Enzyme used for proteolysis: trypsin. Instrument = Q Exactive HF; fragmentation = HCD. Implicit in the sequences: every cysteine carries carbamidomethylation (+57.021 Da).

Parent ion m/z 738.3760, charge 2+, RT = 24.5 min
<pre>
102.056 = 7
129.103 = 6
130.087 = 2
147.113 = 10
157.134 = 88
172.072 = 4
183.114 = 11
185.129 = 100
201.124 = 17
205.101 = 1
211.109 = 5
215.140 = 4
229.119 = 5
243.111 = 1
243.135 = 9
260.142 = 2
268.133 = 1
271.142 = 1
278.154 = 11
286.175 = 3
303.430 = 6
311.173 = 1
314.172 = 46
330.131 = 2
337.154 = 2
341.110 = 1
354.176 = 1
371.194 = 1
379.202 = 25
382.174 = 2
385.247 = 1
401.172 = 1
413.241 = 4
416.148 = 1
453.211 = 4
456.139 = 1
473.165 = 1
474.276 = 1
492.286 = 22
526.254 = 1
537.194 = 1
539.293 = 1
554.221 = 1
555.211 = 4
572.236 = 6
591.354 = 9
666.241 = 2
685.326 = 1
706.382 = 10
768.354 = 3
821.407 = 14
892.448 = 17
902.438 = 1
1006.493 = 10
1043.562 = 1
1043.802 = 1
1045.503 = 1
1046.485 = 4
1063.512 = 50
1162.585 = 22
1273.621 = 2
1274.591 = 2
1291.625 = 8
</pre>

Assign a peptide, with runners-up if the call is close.
  ALEVGNADDVLTMK (prob. 0.99)

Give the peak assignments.
147.113: y1 | 278.154: y2 | 379.202: y3 | 492.286: y4 | 591.354: y5 | 706.382: y6 | 821.407: y7 | 892.448: y8 | 1006.493: y9 | 1063.512: y10 | 1162.585: y11 | 1291.625: y12 | 185.129: b2 | 314.172: b3 | 413.241: b4 | 129.103: y1-H2O | 130.087: y1-NH3 | 260.142: y2-H2O | 474.276: y4-H2O | 1045.503: y10-H2O | 1046.485: y10-NH3 | 1273.621: y12-H2O | 1274.591: y12-NH3 | 157.134: a2 | 286.175: a3 | 385.247: a4 | 172.072: int(GN) | 201.124: int(EV-CO) | 211.109: int(EV-H2O) | 215.140: int(LT) | 229.119: int(EV) | 243.111: int(GNA) | 243.135: int(LE) | 271.142: int(VGN) | 330.131: int(DDV) | 102.056: imm. E